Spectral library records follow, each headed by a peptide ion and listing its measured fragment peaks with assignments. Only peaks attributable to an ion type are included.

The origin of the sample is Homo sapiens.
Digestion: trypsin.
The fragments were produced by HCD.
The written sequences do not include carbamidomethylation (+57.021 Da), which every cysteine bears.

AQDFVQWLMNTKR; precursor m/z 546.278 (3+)
mz[120.081]=90 <imm F>
mz[158.092]=6 <y1-NH3>
mz[159.092]=63 <imm W>
mz[175.119]=51 <y1>
mz[183.076]=39 <b2-NH3>
mz[200.102]=43 <b2>
mz[216.097]=7 <int(NT)>
mz[228.134]=11 <int(VQ)>
mz[235.106]=60 <int(DF-CO)>
mz[244.094]=12 <int(QD)>
mz[263.103]=65 <int(DF)>
mz[286.186]=7 <y2-NH3>
mz[298.105]=7 <b3-NH3>
mz[315.133]=8 <b3>
mz[362.170]=13 <int(DFV)>
mz[404.261]=10 <y3>
mz[518.306]=17 <y4>
mz[649.346]=100 <y5>
mz[762.427]=95 <y6>
mz[948.503]=84 <y7>
mz[1076.569]=40 <y8>
Posterior probability: 0.99